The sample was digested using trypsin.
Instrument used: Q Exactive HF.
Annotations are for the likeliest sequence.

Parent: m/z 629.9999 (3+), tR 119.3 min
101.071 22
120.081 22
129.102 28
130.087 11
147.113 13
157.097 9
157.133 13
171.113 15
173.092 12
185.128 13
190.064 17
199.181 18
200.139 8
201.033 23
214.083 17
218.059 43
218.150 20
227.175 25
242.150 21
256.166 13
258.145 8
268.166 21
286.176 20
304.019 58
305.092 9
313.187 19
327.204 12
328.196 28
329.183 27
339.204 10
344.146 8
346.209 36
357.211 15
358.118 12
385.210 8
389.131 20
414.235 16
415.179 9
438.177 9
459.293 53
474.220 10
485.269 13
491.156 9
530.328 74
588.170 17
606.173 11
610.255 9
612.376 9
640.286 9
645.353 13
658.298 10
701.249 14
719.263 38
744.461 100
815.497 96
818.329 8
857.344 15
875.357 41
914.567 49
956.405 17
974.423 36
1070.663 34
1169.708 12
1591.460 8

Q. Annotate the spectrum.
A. [(147.113, "y1"), (218.150, "y2"), (346.209, "y3"), (459.293, "y4"), (530.328, "y5"), (744.461, "y7"), (815.497, "y8"), (914.567, "y9"), (1070.663, "y11"), (218.059, "b2"), (305.092, "b3"), (491.156, "b5"), (719.263, "b7"), (818.329, "b8"), (875.357, "b9"), (974.423, "b10"), (129.102, "y1-H2O"), (130.087, "y1-NH3"), (200.139, "y2-H2O"), (328.196, "y3-H2O"), (329.183, "y3-NH3"), (358.118, "b4-H2O"), (588.170, "b6-H2O"), (701.249, "b7-H2O"), (857.344, "b9-H2O"), (956.405, "b10-H2O"), (190.064, "a2"), (157.097, "int(VG)"), (157.133, "int(AL-CO)"), (171.113, "int(VA)"), (173.092, "int(TA)"), (185.128, "int(AL)"), (242.150, "int(LQ)"), (256.166, "int(VGV)"), (268.166, "int(ALT-H2O)"), (286.176, "int(ALT)"), (313.187, "int(ALQ)"), (327.204, "int(GVVA)"), (344.146, "int(DDI)"), (357.211, "int(ALTA)"), (385.210, "int(DIVG)"), (389.131, "int(SADD)"), (414.235, "int(TALQ)"), (415.179, "int(ADDI)"), (101.071, "Imm-Q")]

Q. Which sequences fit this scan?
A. GC[Carbamidomethyl]SADDIVGVVALTALQAK
Match confidence: very high

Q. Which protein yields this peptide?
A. Phosphate acetyltransferase (pta, A0AAI8MPI6), residues 320 to 338.